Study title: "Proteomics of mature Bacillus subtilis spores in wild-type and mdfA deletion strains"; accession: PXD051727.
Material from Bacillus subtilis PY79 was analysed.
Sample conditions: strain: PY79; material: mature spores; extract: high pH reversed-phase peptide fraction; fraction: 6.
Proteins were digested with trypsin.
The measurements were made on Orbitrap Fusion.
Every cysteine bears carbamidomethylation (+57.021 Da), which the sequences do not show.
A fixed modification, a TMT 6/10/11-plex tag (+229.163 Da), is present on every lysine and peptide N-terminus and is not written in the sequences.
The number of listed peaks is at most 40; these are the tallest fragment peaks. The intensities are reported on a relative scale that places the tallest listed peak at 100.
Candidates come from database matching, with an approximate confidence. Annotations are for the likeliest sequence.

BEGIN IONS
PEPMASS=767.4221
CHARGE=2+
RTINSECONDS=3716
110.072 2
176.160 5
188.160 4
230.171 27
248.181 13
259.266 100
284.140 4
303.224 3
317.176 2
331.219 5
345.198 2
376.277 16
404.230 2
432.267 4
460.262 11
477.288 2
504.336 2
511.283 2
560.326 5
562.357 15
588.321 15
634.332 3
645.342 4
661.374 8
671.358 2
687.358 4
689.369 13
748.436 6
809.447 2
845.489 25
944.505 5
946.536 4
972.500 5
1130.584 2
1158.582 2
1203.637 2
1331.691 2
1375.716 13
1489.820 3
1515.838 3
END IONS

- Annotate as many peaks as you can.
  230.171: tag ion, 845.489: y4, 376.277: y1, 562.357: y2, 588.321: b3, 689.369: b4, 460.262: b2, 661.374: a4, 748.436: y3, 944.505: a6, 331.219: b1, 972.500: b6, 560.326: a3, 946.536: y5, 432.267: a2, 303.224: a1, 1130.584: a7, 1158.582: b7, 671.358: b4-H2O, 1203.637: y7

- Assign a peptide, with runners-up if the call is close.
  TEQTPWWK
Confidence: fairly confident
Next best: none in contention